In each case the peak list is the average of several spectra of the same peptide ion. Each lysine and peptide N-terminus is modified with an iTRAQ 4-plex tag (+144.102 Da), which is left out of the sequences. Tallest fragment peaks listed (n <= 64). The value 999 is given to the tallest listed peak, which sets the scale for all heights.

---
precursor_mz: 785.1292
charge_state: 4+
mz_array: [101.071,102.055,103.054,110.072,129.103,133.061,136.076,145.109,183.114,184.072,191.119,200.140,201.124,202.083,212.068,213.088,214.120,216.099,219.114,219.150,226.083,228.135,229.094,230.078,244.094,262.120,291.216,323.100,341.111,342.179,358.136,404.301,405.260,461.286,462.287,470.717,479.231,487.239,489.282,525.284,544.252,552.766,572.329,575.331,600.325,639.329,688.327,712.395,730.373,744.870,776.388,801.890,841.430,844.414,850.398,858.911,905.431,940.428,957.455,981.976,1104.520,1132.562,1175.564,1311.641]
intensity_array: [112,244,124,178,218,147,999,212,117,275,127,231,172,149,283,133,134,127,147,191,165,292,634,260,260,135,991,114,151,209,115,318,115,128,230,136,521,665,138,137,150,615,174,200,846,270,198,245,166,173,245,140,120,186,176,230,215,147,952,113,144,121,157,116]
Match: NNNIENNFAFVNNLNENLEHNSM[+15.9949]K
How sure: firm, 99%
Molecular formula: C127[13C]6H205N39[15N]2O45S; Theoretical neutral mass: 3136.4876 Da; Backbone bonds with an ion: 15 of 23
Annotation: 291.216 is y1; 525.284 is y3; 639.329 is y4; 776.388 is y5; 905.431 is y6; 1132.562 is y8; 688.327 is y10++; 744.870 is y11++; 801.890 is y12++; 858.911 is y13++; 981.976 is y15++; 487.239 is b3; 600.325 is b4; 957.455 is b7; 1104.520 is b8; 1175.564 is b9; 461.286 is y3-CH4SO; 575.331 is y4-CH4SO; 712.395 is y5-CH4SO; 841.430 is y6-CH4SO; 1311.641 is y10-CH4SO; 850.398 is y13-NH3++; 940.428 is b7-NH3; 572.329 is a4; 342.179 is int. NNI; 358.136 is int. ENN; 102.055 is imm. E; 110.072 is imm. H; 145.109 is whole tag

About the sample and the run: Taxon: Plasmodium falciparum. The fragments were produced by HCD.